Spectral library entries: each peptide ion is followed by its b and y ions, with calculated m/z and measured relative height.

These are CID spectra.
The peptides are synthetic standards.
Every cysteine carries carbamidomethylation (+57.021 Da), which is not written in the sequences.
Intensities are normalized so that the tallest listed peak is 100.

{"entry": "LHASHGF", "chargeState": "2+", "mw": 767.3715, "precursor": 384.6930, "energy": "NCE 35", "peaks": [[166.086,12,"y1"],[205.113,2,"b4^2"],[223.108,24,"y2"],[224.103,1,"y4^2"],[251.150,74,"b2"],[259.622,7,"y5^2"],[273.643,8,"b5^2"],[302.154,29,"b6^2"],[322.187,11,"b3"],[328.151,73,"y6^2"],[360.167,10,"y3"],[447.199,13,"y4"],[518.236,100,"y5"],[546.278,12,"b5"],[603.300,3,"b6"],[655.295,4,"y6"]]}

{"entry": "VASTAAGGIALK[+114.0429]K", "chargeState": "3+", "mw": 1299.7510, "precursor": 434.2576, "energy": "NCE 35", "peaks": [[147.113,1,"y1"],[171.113,9,"b2"],[251.671,2,"y3^2"],[287.190,13,"y4^2"],[343.732,3,"y5^2"],[372.242,9,"y6^2"],[389.251,8,"y2"],[400.753,7,"y7^2"],[471.790,4,"y9^2"],[501.267,1,"b6"],[502.335,15,"y3"],[522.314,5,"y10^2"],[558.288,2,"b7"],[565.830,100,"y11^2"],[573.372,27,"y4"],[601.349,13,"y12^2"],[615.310,8,"b8"],[686.456,1,"y5"],[728.394,4,"b9"],[799.431,1,"b10"],[800.499,2,"y7"]]}

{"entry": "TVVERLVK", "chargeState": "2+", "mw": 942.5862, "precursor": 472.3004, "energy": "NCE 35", "peaks": [[147.113,7,"y1"],[201.123,27,"b2"],[246.181,4,"y2"],[300.192,5,"b3"],[349.713,3,"b6^2"],[359.265,2,"y3"],[372.242,52,"y6^2"],[399.248,1,"b7^2"],[421.777,9,"y7^2"],[429.234,5,"b4"],[515.366,17,"y4"],[585.336,5,"b5"],[644.409,22,"y5"],[698.420,17,"b6"],[743.477,100,"y6"],[797.488,47,"b7"]]}

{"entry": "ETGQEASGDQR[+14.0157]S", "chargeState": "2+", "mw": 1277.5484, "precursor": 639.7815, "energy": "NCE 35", "peaks": [[231.098,1,"b2"],[276.167,8,"y2"],[288.119,1,"b3"],[404.225,32,"y3"],[416.178,5,"b4"],[519.252,12,"y4"],[524.736,22,"y10^2"],[545.220,13,"b5"],[575.260,1,"y11^2"],[576.274,71,"y5"],[587.260,25,"b11^2"],[616.257,12,"b6"],[663.306,100,"y6"],[703.289,8,"b7"],[734.343,69,"y7"],[760.311,2,"b8"],[863.385,35,"y8"],[875.338,13,"b9"],[1048.465,9,"y10"]]}

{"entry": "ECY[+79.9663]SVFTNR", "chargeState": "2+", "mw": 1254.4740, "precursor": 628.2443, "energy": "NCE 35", "peaks": [[289.162,14,"y2"],[290.081,2,"b2"],[390.210,81,"y3"],[533.110,1,"b3"],[537.278,100,"y4"],[563.723,3,"y8^2"],[636.346,10,"y5"],[719.211,3,"b5"],[723.378,12,"y6"],[866.279,4,"b6"],[966.408,9,"y7"],[967.327,3,"b7"]]}

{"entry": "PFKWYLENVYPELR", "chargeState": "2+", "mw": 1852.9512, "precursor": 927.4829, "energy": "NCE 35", "peaks": [[288.203,18,"y2"],[373.223,15,"b3"],[417.246,2,"y3"],[514.298,100,"y4"],[559.303,35,"b4"],[677.362,98,"y5"],[722.366,19,"b5"],[741.375,1,"y11^2"],[776.430,23,"y6"],[805.422,78,"y12^2"],[835.450,35,"b6"],[878.956,9,"y13^2"],[890.473,56,"y7"],[964.493,30,"b7"],[1019.516,64,"y8"],[1078.536,12,"b8"],[1132.600,66,"y9"],[1177.604,65,"b9"],[1295.663,92,"y10"],[1340.667,96,"b10"],[1437.720,2,"b11"],[1481.742,68,"y11"],[1566.763,12,"b12"],[1609.837,4,"y12"],[1679.847,9,"b13"]]}

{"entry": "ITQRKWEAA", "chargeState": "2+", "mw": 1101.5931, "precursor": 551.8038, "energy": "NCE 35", "peaks": [[215.139,10,"b2"],[250.153,5,"b4^2"],[290.135,7,"y3"],[314.200,5,"b5^2"],[343.198,5,"b3"],[380.709,5,"y6^2"],[407.240,24,"b6^2"],[444.738,26,"y7^2"],[471.761,81,"b7^2"],[476.214,12,"y4"],[495.262,69,"y8^2"],[499.299,69,"b4"],[507.280,100,"b8^2"],[604.309,10,"y5"],[627.394,64,"b5"],[760.410,14,"y6"],[813.473,36,"b6"],[888.469,21,"y7"],[942.516,12,"b7"],[989.516,7,"y8"]]}